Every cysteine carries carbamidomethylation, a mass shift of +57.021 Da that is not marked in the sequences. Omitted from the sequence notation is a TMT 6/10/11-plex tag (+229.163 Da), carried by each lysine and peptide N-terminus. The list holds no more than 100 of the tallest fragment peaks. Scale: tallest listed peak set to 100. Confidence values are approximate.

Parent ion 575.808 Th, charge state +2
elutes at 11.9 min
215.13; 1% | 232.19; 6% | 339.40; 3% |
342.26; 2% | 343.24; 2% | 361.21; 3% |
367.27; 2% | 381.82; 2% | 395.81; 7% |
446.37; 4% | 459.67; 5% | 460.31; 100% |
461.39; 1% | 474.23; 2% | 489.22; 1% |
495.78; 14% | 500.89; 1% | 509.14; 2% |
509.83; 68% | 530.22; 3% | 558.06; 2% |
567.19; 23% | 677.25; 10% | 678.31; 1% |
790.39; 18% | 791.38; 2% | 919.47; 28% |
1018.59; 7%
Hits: {"HYFIEVN": "high"}
Elemental formula: C52[13C]4H80N11[15N]O14 | Intensity explained: 82% | Cleavages seen: 6 of 6 | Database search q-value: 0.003 | Termini: one end was not made by the enzyme | Stretches of unproven order: none
Identified fragments: {"232.19": "y2", "361.21": "y3", "474.23": "y4", "367.27": "b1", "530.22": "b2", "677.25": "b3", "790.39": "b4", "395.81": "b4^2+", "919.47": "b5", "460.31": "b5^2+", "1018.59": "b6", "509.83": "b6^2+", "343.24": "y3-18", "339.40": "a1", "678.31": "b3 13C", "791.38": "b4 13C"}

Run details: Biological source: Homo sapiens. Experimental condition: material: cells (streptavidin-enriched proximity-labeled proteins); genotype: doxycycline-inducible AT1R-APEX overexpression; extract: biotin-streptavidin enrichment; method: TMT multiplexed labeling, Orbitrap. Enzyme used for proteolysis: trypsin. The experiment used CID for fragmentation. Fragments were measured at unit resolution, so match them within 0.5 m/z.